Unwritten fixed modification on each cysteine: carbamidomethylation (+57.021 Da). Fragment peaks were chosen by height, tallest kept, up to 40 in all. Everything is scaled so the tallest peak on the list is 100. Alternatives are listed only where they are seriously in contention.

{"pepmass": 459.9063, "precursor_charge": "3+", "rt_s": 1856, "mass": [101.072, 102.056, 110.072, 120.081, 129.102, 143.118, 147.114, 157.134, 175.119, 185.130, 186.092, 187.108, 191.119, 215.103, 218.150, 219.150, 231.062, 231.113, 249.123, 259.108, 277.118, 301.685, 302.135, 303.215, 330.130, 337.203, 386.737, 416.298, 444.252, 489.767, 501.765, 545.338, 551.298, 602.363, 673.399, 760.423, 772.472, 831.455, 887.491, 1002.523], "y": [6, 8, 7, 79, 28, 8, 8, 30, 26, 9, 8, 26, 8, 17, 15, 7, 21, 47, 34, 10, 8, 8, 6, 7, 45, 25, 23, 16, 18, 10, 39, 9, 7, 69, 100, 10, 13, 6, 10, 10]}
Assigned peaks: 102.06: a1 | 120.08: F immonium | 175.12: y1 | 187.11: VD-CO internal | 215.10: VD internal | 231.06: DD internal | 249.12: a2 | 259.11: b2-H2O | 277.12: b2 | 301.69: y5^2+ | 303.22: y2 | 330.13: VDD internal | 337.20: y6^2+ | 386.74: y7^2+ | 416.30: y3 | 444.25: y8^2+ | 501.77: y9^2+ | 545.34: y4 | 551.30: y10^2+ | 602.36: y5 | 673.40: y6 | 772.47: y7 | 887.49: y8 | 1002.52: y9
Ranking:
* EFVDDVAGEIKR (confidence 0.99)
Mods: none | Formula: C60H96N16O21 | Theoretical neutral mass: 1376.6936 Da | Precursor mass error: +2.5 ppm | Share of listed intensity explained: 75% | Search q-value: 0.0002 | From protein: Methionine--tRNA ligase (metG, B0MFJ8) | Protein's organism: Anaerostipes caccae | Observed mass: 1376.697 Da

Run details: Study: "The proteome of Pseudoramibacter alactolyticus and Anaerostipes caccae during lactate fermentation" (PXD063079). The study covers Anaerostipes caccae and Pseudoramibacter alactolyticus. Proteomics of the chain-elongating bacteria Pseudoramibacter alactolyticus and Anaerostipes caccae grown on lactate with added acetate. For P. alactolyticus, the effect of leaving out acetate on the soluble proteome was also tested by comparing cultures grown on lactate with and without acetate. The sample was digested using trypsin. Instrument and fragmentation method: Q Exactive, HCD.